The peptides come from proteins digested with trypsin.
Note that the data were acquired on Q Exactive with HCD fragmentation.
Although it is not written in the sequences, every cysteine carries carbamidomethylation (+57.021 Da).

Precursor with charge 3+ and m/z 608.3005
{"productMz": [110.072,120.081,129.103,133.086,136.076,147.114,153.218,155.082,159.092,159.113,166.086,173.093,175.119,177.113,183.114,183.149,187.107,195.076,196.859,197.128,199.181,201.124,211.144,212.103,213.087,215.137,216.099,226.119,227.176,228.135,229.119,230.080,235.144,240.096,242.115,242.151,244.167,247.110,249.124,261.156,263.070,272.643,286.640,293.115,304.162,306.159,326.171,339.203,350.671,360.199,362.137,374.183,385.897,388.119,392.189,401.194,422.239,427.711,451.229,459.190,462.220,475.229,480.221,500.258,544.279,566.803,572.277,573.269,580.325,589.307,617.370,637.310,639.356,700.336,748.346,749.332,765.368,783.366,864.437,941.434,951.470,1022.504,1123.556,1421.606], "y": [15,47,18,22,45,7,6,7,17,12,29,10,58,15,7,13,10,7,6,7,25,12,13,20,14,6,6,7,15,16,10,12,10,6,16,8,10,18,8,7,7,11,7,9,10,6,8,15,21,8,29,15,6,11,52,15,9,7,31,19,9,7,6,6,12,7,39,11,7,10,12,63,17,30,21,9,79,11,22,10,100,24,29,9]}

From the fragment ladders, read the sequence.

The precursor appears at m/z 608.3005 with charge 3+; its neutral mass is 1821.880 Da.

From a start of water plus a proton (19.018), the y ions read from the C-terminal end:
y1 175.119: +156.101 = R
y2 304.162: +129.043 = E
y3 451.229: +147.067 = F
y4 637.310: +186.081 = W
y5 765.368: +128.058 = Q
y6 864.437: +99.069 = V
y7 951.470: +87.033 = S
y8 1022.504: +71.034 = A
y9 1123.556: +101.052 = T
Final y -> MH+: 699.33 = a gap that this step does not resolve

b fragments, read from the N-terminus, starting with one proton (1.007):
b2 247.110: +246.103 = maybe M(+15.99) + V; order not shown
b3 362.137: +115.027 = D
b4 459.190: +97.053 = P
b5 572.277: +113.087 = L/I
b6 700.336: +128.059 = Q

So far the sequence reads <246.103>DPLQTASVQWFER, with masses in place of the unread parts. L is written for L/I.

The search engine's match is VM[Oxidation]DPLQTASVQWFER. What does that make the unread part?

246.103 Da is VM[Oxidation], whose residues add up to 246.104.
Its calculated mass is 1821.872 Da, and the precursor gives 1821.880.

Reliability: confident, 99%
Matched peaks:
175.119 → y1
304.162 → y2
451.229 → y3
226.119 → y3²⁺
637.310 → y4
765.368 → y5
864.437 → y6
951.470 → y7
1022.504 → y8
1123.556 → y9
247.110 → b2
362.137 → b3
459.190 → b4
572.277 → b5
700.336 → b6
748.346 → y5-NH3
374.183 → y5-H2O²⁺
183.114 → b2-CH4SO
783.366 → b7-H2O
941.434 → b9-H2O
544.279 → a5
155.082 → int(TA-H2O)
159.113 → int(SV-CO)
173.093 → int(TA)
183.149 → int(PL-CO)
187.107 → int(SV)
211.144 → int(PL)
213.087 → int(DP)
228.135 → int(VQ)
242.151 → int(LQ)
263.070 → int(M[Oxidation]D)
326.171 → int(DPL)
339.203 → int(PLQ)
120.081 → immonium F
159.092 → immonium W